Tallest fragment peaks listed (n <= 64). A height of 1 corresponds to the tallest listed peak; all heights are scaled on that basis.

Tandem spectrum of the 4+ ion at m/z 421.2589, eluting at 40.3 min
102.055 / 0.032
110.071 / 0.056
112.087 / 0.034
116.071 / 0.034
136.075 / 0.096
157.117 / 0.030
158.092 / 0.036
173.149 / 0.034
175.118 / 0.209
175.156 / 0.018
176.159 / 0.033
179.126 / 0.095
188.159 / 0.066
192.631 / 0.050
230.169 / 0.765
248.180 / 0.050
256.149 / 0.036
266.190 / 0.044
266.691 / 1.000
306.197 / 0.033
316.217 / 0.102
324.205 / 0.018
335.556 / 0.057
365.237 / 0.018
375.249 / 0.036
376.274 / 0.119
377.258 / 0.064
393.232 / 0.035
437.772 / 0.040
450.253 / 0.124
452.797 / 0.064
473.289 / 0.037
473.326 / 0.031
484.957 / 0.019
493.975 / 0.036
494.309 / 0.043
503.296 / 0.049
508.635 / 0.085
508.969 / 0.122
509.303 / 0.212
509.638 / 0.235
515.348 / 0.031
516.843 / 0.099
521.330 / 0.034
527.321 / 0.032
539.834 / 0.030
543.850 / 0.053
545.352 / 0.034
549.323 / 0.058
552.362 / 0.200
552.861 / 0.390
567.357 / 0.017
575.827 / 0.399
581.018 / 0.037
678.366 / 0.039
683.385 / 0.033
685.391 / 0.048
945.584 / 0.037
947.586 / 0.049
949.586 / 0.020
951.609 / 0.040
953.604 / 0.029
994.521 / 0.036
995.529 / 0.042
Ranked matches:
  [TMT6plex]-YGVEK[TMT6plex]DK[TMT6plex]R | 99%
Modifications: a TMT 6/10/11-plex tag on the N-terminus, a TMT 6/10/11-plex tag on K5 and a TMT 6/10/11-plex tag on K7
Molecular formula: C67[13C]12H131N16[15N]3O20
Calculated mass: 1681.0131 Da
Mass error: -3.9 ppm
Explained intensity: 49%
Backbone bonds with an ion: 7 of 7
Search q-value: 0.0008
Species: Mus musculus
Observed mass: 1681.006 Da
Order not fixed by the main ion series: none
Interpreted peaks:
102.055 / 0.032 "immonium E"
110.071 / 0.056 "?"
112.087 / 0.034 "immonium R-NH3"
116.071 / 0.034 "?"
136.075 / 0.096 "immonium Y"
157.117 / 0.030 "?"
158.092 / 0.036 "y1-NH3"
173.149 / 0.034 "?"
175.118 / 0.209 "y1"
175.156 / 0.018 "?"
176.159 / 0.033 "?"
179.126 / 0.095 "?"
188.159 / 0.066 "?"
192.631 / 0.050 "?"
230.169 / 0.765 "whole tag"
248.180 / 0.050 "?"
256.149 / 0.036 "?"
266.190 / 0.044 "?"
266.691 / 1.000 "y2^2"
306.197 / 0.033 "?"
316.217 / 0.102 "?"
324.205 / 0.018 "y3^2"
335.556 / 0.057 "y4^3"
365.237 / 0.018 "a1"
375.249 / 0.036 "?"
376.274 / 0.119 "?"
377.258 / 0.064 "?"
393.232 / 0.035 "b1"
437.772 / 0.040 "?"
450.253 / 0.124 "b2"
452.797 / 0.064 "?"
473.289 / 0.037 "?"
473.326 / 0.031 "?"
484.957 / 0.019 "?"
493.975 / 0.036 "?"
494.309 / 0.043 "?"
503.296 / 0.049 "?"
508.635 / 0.085 "?"
508.969 / 0.122 "?"
509.303 / 0.212 "?"
509.638 / 0.235 "?"
515.348 / 0.031 "y2-NH3"
516.843 / 0.099 "?"
521.330 / 0.034 "a3"
527.321 / 0.032 "?"
539.834 / 0.030 "?"
543.850 / 0.053 "?"
545.352 / 0.034 "?"
549.323 / 0.058 "b3"
552.362 / 0.200 "?"
552.861 / 0.390 "?"
567.357 / 0.017 "y5^2"
575.827 / 0.399 "b6^2"
581.018 / 0.037 "?"
678.366 / 0.039 "b4"
683.385 / 0.033 "?"
685.391 / 0.048 "?"
945.584 / 0.037 "?"
947.586 / 0.049 "?"
949.586 / 0.020 "?"
951.609 / 0.040 "?"
953.604 / 0.029 "?"
994.521 / 0.036 "?"
995.529 / 0.042 "?"

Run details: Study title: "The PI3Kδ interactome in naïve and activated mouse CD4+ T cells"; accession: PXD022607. The sample was obtained from Mus musculus. Conditions of this sample: material: CD4+ T cell blasts; extract: streptavidin affinity purification; mixed: p110δ-AviTag vs control pull-down, unstimulated vs TCR-stimulated. Protease: trypsin. The mass spectrometer used was Q Exactive Plus, with HCD as the fragmentation method.